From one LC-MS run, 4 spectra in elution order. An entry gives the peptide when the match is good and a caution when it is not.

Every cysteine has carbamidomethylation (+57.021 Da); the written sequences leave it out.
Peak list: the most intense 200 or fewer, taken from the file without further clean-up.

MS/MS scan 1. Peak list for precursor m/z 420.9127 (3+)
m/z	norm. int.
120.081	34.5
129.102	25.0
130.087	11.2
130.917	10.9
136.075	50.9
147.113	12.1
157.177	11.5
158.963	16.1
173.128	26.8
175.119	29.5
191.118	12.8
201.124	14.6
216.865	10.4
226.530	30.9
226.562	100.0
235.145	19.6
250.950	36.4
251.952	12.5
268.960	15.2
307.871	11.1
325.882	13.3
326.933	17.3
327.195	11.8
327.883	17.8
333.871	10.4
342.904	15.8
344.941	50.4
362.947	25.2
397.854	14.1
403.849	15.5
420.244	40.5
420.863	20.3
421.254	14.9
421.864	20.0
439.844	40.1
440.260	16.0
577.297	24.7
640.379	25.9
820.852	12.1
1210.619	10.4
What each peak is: no assignments
Likeliest peptide: unknown

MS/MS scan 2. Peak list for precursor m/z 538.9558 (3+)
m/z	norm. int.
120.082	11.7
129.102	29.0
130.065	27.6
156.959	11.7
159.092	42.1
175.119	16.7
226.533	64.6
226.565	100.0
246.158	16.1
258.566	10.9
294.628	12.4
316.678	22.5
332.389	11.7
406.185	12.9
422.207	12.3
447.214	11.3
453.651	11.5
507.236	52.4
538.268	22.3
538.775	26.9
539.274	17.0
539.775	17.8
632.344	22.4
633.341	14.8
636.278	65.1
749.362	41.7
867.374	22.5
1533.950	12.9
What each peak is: no assignments
Likeliest peptide: not identified
Seems to contain ions of: EAHGQTGWLETCAR (3+), giving 175.12: y1, 246.16: y2, 406.19: y3, 507.24: y4, 636.28: y5, 749.36: y6, 867.37: b8

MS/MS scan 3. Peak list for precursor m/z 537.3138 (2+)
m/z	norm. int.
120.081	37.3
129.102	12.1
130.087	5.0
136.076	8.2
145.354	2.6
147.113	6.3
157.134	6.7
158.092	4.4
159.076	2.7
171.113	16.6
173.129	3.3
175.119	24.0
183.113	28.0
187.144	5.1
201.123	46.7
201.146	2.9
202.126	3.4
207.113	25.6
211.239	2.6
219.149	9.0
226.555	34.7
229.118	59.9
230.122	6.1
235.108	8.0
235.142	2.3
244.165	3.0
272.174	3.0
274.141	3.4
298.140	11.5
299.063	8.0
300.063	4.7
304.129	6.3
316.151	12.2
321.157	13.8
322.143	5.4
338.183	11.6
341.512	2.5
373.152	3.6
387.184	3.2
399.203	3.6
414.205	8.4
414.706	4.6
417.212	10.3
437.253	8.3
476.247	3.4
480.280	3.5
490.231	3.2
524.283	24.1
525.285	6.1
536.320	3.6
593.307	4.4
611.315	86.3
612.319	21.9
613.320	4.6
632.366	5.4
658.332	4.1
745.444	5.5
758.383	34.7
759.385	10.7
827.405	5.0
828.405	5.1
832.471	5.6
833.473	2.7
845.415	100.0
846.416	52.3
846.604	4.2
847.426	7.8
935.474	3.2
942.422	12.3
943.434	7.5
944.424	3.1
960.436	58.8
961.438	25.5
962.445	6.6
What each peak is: 147.11: y1 +K, 632.37: y6, 745.44: y7 +L, 437.25: y8^2 +Q, 201.12: b2 +LS, 129.10: y1-18, 130.09: y1-17, 183.11: b2-18, 173.13: a2, 202.13: b2 iso1
Likeliest peptide: LSQLSPTLSK [35%]; or LSQLSSTLPK [25%]; or none of these [40%]
Another sequence also explains some of the peaks.
Likely interfering peptide: LDSFSSVYR (2+), giving 175.12: y1, 229.12: b2, 316.15: b3, 338.18: y2, 524.28: y4, 611.32: y5, 758.38: y6, 845.42: y7, 960.44: y8

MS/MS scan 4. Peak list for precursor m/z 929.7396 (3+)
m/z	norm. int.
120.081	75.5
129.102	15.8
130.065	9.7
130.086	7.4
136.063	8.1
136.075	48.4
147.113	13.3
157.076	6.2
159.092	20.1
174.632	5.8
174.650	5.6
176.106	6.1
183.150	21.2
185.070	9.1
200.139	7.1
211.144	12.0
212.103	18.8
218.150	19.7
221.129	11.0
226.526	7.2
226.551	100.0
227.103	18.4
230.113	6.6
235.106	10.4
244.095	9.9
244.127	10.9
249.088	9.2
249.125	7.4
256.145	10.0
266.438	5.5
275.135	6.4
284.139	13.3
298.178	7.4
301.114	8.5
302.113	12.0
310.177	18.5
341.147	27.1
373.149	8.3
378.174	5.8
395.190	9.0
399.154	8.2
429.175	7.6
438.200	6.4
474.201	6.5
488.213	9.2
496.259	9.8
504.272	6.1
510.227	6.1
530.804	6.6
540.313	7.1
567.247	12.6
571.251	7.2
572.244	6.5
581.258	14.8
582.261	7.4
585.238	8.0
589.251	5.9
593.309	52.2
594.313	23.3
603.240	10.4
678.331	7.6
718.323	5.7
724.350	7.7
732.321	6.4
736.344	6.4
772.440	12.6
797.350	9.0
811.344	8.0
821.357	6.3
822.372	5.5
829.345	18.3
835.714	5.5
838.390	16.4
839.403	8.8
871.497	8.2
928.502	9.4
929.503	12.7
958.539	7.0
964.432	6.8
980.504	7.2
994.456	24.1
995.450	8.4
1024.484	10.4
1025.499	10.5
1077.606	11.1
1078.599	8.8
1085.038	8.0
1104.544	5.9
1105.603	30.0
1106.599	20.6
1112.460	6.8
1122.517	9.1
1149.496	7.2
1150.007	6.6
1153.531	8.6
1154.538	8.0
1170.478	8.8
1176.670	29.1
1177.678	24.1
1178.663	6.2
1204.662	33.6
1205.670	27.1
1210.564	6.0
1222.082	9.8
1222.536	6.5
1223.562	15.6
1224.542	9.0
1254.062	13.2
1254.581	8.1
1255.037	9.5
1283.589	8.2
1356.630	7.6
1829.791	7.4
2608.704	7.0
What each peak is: no assignments
Likeliest peptide: none found

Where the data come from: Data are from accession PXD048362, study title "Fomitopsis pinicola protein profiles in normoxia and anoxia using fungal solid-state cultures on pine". The analysed material came from Fomitopsis pinicola. The protease here was trypsin. Run on Orbitrap Exploris 480.